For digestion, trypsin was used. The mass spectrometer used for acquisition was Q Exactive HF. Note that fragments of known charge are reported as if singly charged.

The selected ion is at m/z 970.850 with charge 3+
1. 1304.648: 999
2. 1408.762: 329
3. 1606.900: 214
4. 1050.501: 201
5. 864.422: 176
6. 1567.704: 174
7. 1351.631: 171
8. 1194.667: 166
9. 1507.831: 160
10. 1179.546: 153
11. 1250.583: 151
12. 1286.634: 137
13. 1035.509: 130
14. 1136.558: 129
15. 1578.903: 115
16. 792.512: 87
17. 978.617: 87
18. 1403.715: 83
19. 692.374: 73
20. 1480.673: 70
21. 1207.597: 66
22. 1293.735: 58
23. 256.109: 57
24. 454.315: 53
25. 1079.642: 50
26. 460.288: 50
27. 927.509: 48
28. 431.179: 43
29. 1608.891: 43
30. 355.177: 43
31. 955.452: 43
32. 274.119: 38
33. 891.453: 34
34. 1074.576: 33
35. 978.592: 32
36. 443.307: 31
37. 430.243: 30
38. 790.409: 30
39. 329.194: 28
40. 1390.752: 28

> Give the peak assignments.
329.194 is y3-H2O | 431.179 is internal-TDVD | 454.315 is b4 | 460.288 is y4 | 790.409 is y7 | 792.512 is b8 | 891.453 is y8 | 978.592 is b9 | 1035.509 is y10 | 1079.642 is b10 | 1136.558 is y11 | 1194.667 is b11 | 1207.597 is y12 | 1286.634 is y13-H2O | 1293.735 is b12 | 1304.648 is y13 | 1390.752 is b13-H2O | 1403.715 is y14 | 1408.762 is b13 | 1507.831 is b14 | 1578.903 is a15 | 1606.900 is b15

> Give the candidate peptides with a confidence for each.
ALLRPGALWTDVDVVPATGSTNTDLTAR, confident, 99%

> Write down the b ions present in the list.
b4, b8, b9, b10, b11, b12, b13, b14 and b15.

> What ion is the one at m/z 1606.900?
It is b15 at m/z 1606.900: the first 15 residues (ALLRPGALWTDVDVV), charge 1+.

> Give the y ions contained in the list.
y4, y7, y8, y10, y11, y12, y13 and y14.

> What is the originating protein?
biotin--[biotin carboxyl-carrier protein] ligase (birA3, A0ABY3Z4K1), residues 38 to 65.